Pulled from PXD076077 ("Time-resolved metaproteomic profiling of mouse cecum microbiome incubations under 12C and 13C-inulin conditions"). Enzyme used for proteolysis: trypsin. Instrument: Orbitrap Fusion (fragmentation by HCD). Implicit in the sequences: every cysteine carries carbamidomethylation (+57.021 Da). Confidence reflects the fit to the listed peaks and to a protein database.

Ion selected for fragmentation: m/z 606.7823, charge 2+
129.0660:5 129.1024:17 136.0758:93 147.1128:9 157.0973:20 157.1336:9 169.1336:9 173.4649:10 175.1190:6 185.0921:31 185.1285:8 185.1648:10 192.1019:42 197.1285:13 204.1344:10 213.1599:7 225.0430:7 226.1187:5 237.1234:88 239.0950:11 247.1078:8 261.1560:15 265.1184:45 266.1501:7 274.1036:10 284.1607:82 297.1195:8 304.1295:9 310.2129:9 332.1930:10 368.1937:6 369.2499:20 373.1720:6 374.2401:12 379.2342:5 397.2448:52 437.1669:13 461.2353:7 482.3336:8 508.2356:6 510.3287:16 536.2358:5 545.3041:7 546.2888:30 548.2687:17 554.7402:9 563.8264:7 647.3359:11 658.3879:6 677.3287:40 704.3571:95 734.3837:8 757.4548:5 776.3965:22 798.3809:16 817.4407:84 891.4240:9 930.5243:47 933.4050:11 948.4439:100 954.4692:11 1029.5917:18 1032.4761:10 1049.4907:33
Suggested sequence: YTGDVMGDLNK (very high, 99%)
Precursor error: +0.7 ppm
Matched intensity: 42%
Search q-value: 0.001
Observed mass: 1211.550 Da
Specificity: one end was not made by the enzyme
Order not fixed by the main ion series: G7-D8
Peak identities:
147.1128,y1
261.1560,y2
374.2401,y3
546.2888,y5
677.3287,y6
776.3965,y7
891.4240,y8
948.4439,y9
1049.4907,y10
265.1184,b2
437.1669,b4
536.2358,b5
129.1024,y1-H2O
1032.4761,y10-NH3
247.1078,b2-H2O
304.1295,b3-H2O
237.1234,a2
274.1036,internal-TGD
373.1720,internal-TGDV
136.0758,immonium Y